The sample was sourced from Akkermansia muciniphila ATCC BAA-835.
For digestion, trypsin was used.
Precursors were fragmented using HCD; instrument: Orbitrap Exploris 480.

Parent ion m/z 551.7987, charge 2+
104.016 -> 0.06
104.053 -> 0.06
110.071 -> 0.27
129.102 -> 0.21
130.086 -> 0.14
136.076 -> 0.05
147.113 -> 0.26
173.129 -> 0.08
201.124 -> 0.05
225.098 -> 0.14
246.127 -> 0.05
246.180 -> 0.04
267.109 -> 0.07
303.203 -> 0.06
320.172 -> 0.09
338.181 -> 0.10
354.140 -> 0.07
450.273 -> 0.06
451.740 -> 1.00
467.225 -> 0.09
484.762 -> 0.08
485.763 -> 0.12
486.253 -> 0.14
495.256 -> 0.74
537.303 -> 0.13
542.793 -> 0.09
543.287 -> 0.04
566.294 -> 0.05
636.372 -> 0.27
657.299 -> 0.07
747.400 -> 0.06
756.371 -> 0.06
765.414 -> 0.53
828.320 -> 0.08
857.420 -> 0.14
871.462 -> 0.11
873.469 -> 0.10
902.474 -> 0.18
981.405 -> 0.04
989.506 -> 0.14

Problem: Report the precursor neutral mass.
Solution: 1101.583 Da, found by subtracting 1.00728 from the m/z and multiplying the difference by 2.

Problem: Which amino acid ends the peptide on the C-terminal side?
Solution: Lysine (K).

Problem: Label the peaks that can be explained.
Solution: 110.071 (immonium H); 129.102 (y1-H2O); 130.086 (y1-NH3); 147.113 (y1); 173.129 (a2); 201.124 (b2); 225.098 (int. SH); 246.180 (y2); 267.109 (int. HE); 303.203 (y3); 320.172 (b3-H2O); 338.181 (b3); 354.140 (int. SHE); 450.273 (y4); 451.740 (y8^2); 467.225 (b4); 486.253 (y9-H2O^2); 495.256 (y9^2); 537.303 (y5); 542.793 (parent-H2O^2); 543.287 (parent-NH3^2); 566.294 (b5); 636.372 (y6); 747.400 (y7-H2O); 765.414 (y7); 857.420 (b8); 902.474 (y8); 989.506 (y9)

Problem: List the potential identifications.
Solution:
- ISHEVSFGVK (prob. 0.99)

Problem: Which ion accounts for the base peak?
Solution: The peak at m/z 451.740 is the ion y8^2, which here means the last 8 residues (HEVSFGVK), charge 2+.

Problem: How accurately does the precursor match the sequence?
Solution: The error is +0.9 ppm relative to the theoretical m/z of 551.7982.